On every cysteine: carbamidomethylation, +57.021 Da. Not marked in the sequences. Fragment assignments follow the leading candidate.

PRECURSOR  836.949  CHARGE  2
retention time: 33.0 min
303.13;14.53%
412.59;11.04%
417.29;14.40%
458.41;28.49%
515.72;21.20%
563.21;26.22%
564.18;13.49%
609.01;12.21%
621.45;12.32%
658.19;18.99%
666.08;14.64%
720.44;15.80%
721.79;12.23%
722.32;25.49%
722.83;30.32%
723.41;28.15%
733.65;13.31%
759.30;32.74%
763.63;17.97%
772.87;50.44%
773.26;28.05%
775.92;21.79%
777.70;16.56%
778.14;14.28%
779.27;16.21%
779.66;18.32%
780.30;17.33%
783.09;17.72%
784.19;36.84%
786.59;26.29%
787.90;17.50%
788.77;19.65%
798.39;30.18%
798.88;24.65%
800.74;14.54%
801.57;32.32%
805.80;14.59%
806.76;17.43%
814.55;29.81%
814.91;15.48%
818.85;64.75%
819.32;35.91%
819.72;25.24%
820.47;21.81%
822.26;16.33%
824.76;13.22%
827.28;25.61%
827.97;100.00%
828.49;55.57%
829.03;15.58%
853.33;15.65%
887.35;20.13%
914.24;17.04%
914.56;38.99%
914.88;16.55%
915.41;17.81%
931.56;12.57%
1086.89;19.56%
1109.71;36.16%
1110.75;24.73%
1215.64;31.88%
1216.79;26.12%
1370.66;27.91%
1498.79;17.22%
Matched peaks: y3 at 417.29; y5 at 658.19; y7 at 786.59; y8 at 914.56; y11 at 1215.64; y12++ at 666.08; y13++ at 722.83; y14++ at 772.87; b4 at 458.41; b7 at 759.30; b8 at 887.35; b14 at 1498.79; parent-H2O++ at 827.97; y11 13C at 1216.79
Candidates, best first:
  KTLDEGDQGALKEIR: high
Elemental formula: C70H121N21O26 | Bonds covered: 9 of 14 | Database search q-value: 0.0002

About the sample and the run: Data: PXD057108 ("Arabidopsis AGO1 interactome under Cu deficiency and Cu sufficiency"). Derived from Arabidopsis thaliana. The study searches for proteins interacting with ARGONAUTE 1 (AGO1) in Arabidopsis seedlings grown under copper deficiency or copper sufficiency. Twin-Strep-tagged AGO1 complexes from independent transgenic lines were affinity purified and identified by tandem MS, with a TST-GFP line as a control for nonspecific binding. Seedlings grown 12 days on Cu-sufficient or Cu-deficient plates; TST-AGO1 complexes purified on Strep-Tactin XT; short SDS-PAGE, in-gel trypsin digestion, C18 desalting; nanoLC C18 60 min gradient, Orbitrap Fusion positive DDA Top50 with CID ion-trap MS/MS. Experimental condition: strain: Col-0; material: seedlings; time: 12 days growth; extract: Strep-Tactin affinity purification of TST-AGO1 complexes. Proteins were proteolysed with trypsin. The instrument was Orbitrap Fusion, and the fragmentation method was CID. Expect fragment mass errors of up to 0.5 m/z.